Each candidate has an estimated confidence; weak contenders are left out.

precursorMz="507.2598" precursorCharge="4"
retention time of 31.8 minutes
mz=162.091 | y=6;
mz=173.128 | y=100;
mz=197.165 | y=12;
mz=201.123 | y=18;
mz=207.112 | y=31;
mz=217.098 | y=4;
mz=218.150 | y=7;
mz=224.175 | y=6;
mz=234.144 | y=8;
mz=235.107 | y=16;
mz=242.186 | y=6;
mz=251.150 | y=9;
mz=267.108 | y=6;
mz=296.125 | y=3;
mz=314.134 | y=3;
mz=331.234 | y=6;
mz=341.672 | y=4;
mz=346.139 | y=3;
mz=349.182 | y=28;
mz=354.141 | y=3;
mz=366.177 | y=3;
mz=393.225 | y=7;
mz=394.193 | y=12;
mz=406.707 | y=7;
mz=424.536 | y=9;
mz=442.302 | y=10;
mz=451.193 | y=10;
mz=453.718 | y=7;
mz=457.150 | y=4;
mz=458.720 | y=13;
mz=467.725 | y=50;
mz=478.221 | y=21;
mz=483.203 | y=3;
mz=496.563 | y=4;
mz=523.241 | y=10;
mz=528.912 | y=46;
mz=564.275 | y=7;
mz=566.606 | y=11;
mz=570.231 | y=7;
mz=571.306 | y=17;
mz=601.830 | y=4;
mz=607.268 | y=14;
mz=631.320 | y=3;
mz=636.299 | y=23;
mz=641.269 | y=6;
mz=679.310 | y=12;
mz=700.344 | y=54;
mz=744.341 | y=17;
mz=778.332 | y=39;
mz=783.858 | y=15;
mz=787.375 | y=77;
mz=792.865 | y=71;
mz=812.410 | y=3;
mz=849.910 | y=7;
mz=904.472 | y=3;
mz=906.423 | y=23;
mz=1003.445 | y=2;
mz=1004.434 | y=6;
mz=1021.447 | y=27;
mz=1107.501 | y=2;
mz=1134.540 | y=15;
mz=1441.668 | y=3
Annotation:
* 349.18 = y3+ +SSR
* 478.22 = y4+ +E
* 607.27 = y5+ +E
* 778.33 = y7+ +GN
* 906.42 = y8+ +K
* 453.72 = y8++
* 1021.45 = y9+ +D
* 1134.54 = y10+ +L
* 636.30 = y11++ +H
* 424.54 = y11+++
* 744.34 = y13++ +SE
* 496.56 = y13+++
* 792.87 = y14++ +P
* 528.91 = y14+++
* 566.61 = y15+++ +L
* 201.12 = b2+ +SI
* 442.30 = b4+ +KL
* 1003.45 = y9-H2O+
* 1004.43 = y9-NH3+
* 783.86 = y14-H2O++
* 173.13 = a2+
* 242.19 = IK internal
* 251.15 = HL internal
* 267.11 = EH internal
* 296.13 = PSE-H2O internal
* 314.13 = PSE internal
* 354.14 = SEH internal
* 366.18 = HLD internal
* 451.19 = PSEH internal
* 564.28 = PSEHL internal
Best hit: SIKLPSEHLDKGNEESSR
Match confidence: secure, 99%
Mods: none; Chemical formula: C84H140N26O32; Intensity explained: 58%; Bond coverage: 12 of 17; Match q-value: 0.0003; Source protein: Venom factor isoform X1 (LOC106592053, A0ABM3DZ83); Location: 129-146; Species: Salmo salar; Observed mass: 2025.010 Da

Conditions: The specimen is from Salmo salar. Plasma diluted to 40 µg protein, in-solution trypsin digestion, ZipTip C18 cleanup; nanoLC on 50 cm Acclaim PepMap C18 coupled to Q Exactive, DDA top-10 HCD, label-free MS1 quantification with MaxQuant. Sample details: material: blood plasma. Proteins were cut into peptides with trypsin. Mass spectrometer used: Q Exactive.